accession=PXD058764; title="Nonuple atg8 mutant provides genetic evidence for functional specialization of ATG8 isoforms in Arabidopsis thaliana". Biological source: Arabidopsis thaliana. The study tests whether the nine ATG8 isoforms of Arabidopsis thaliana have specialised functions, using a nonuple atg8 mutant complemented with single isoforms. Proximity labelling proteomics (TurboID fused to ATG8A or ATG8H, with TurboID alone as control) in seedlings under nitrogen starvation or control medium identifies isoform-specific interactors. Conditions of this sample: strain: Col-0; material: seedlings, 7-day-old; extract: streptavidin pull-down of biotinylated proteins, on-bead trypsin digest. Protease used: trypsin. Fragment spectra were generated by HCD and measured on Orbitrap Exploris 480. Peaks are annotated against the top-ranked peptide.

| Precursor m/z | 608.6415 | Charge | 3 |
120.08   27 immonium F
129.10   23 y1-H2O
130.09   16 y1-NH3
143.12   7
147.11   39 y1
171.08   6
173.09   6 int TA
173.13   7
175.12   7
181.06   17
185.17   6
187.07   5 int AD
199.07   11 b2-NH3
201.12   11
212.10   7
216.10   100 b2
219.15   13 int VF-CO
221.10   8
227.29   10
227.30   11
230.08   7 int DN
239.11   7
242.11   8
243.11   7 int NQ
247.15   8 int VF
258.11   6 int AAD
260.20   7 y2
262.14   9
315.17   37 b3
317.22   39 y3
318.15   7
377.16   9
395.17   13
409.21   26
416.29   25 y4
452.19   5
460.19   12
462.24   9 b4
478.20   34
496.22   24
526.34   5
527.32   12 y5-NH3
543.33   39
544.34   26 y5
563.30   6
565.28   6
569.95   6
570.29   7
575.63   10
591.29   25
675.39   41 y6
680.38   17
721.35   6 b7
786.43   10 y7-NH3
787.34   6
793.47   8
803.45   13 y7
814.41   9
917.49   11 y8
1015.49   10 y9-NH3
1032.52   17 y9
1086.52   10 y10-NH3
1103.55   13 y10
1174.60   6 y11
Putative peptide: SQVFSTAADNQMQVGIK
Probability correct: 0.90
Modifications: none; Molecular formula: C77H126N22O27S; Theoretical neutral mass: 1822.8883 Da; Precursor mass error: +7.8 ppm; Matched intensity: 59%; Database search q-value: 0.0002